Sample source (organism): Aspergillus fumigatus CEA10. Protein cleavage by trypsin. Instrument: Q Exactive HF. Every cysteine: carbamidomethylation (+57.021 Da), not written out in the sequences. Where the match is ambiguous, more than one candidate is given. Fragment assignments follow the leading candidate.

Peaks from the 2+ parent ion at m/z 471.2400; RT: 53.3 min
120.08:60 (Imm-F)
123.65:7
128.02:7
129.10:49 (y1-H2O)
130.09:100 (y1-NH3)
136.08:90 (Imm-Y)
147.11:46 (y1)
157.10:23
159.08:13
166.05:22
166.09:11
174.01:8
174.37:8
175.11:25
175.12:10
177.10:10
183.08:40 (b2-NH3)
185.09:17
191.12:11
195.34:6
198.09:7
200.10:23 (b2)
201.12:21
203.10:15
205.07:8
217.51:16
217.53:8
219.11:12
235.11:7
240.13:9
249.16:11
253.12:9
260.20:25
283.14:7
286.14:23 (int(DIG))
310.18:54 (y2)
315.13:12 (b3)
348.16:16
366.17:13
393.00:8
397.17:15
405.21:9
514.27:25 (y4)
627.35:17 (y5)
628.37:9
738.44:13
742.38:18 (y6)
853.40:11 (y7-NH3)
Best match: AQDIGFYK (confidence 0.98)
Mods: none
Molecular formula: C44H64N10O13
Precursor mass error: +0.0 ppm
Matched intensity: 58%
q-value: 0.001
Taxon: Aspergillus fumigatus
Precursor neutral mass: 940.465 Da